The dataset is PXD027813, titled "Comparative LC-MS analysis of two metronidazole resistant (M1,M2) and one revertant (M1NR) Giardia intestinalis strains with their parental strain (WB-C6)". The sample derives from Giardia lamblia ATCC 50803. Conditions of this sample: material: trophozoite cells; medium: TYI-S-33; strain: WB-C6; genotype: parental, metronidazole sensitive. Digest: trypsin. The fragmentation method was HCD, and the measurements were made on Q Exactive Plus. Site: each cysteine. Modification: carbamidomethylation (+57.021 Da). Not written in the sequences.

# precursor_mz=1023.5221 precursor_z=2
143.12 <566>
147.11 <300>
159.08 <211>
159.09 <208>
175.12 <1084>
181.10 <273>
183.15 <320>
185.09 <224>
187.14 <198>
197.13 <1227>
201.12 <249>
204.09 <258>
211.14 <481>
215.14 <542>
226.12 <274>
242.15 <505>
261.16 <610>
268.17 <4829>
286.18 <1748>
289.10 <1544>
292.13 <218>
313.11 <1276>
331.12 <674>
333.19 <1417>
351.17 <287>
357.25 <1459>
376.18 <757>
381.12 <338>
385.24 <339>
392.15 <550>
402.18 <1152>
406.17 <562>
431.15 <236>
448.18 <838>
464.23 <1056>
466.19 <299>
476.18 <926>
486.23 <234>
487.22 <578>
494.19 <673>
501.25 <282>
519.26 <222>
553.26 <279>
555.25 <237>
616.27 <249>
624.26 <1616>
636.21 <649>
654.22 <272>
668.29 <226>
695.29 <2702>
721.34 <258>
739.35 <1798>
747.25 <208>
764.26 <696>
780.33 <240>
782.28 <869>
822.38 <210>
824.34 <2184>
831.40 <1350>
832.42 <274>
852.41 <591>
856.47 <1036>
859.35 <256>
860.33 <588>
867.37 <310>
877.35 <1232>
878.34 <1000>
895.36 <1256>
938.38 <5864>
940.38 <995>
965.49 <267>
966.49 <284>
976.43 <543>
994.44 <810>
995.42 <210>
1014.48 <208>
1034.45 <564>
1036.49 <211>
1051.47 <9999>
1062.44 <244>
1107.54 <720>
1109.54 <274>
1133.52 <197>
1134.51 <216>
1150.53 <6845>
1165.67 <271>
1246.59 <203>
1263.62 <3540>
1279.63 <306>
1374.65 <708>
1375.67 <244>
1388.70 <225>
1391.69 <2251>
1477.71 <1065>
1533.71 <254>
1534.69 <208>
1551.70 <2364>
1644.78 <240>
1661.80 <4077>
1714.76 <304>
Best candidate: LTAVPSPTGDAALLADYENK 99%
Modifications: none | Molecular formula: C90H144N22O32 | Bonds covered: 11 of 19 | Order not fixed by the main ion series: L1-T2, P5-S6, P7-T8, G9-A12, L14-A15, Y17-E18
Marked peaks: 147.11 (y1), 187.14 (a2), 197.13 (b2-H2O), 215.14 (b2), 261.16 (y2), 268.17 (b3-H2O), 286.18 (b3), 357.25 (a4), 385.24 (b4), 553.26 (y4), 555.25 (int PSPTGD), 668.29 (y5), 739.35 (y14++), 831.40 (y16++), 852.41 (y7), 965.49 (y8), 966.49 (y8 13C), 1279.63 (y12), 1477.71 (y14), 1644.78 (y16-NH3), 1661.80 (y16)